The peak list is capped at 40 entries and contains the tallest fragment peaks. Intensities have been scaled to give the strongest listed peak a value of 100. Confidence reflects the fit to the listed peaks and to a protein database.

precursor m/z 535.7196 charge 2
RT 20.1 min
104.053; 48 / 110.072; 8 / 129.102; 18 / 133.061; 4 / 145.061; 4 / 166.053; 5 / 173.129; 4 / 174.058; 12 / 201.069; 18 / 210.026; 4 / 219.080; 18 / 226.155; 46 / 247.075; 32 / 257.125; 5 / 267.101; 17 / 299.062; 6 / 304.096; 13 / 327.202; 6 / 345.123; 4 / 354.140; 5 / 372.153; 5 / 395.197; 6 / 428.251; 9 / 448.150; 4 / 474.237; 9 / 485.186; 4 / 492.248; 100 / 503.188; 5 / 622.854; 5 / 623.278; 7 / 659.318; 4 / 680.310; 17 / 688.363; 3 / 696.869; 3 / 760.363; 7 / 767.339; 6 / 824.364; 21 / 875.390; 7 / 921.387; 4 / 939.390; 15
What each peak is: 166.053 is y1 +M(ox), 267.101 is y2 +T, 395.197 is y3 +K, 492.248 is y4 +P, 680.310 is y6 +GM, 767.339 is y7 +S, 824.364 is y8 +G, 939.390 is y9 +D, 247.075 is b2 +MD, 304.096 is b3 +G, 448.150 is b5 +SG, 428.251 is y4-CH4SO, 474.237 is y4-H2O, 760.363 is y8-CH4SO, 875.390 is y9-CH4SO, 921.387 is y9-H2O, 219.080 is a2, 145.061 is internal-GS, 226.155 is internal-PK, 327.202 is internal-PKT, 104.053 is imm(M)
Candidate peptides:
1. MDGSGMPKTM(ox) [almost certain]
Chemical formula: C41H71N11O16S3
Explained intensity: 76%
Source protein: Calcium/calmodulin-dependent protein kinase type II subunit delta (CAMK2D, Q13557)
Precursor neutral mass: 1069.425 Da
Cleavage: one end was not made by the enzyme

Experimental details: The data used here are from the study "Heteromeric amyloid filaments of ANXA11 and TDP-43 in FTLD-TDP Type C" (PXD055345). The sample derives from Homo sapiens. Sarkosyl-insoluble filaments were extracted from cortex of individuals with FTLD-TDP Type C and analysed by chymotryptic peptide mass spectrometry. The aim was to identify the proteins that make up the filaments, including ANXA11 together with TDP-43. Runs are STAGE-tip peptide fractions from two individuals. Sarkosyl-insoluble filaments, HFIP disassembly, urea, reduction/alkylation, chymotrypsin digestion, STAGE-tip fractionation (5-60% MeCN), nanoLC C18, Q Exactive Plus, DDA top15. Sample conditions: material: prefrontal cortex, sarkosyl-insoluble filament extract; clinical group: FTLD-TDP type C; extract: sarkosyl-insoluble, chymotrypsin digest; fraction: 1. Peptides were generated by digestion with chymotrypsin. Spectra from Q Exactive Plus, fragmentation method HCD.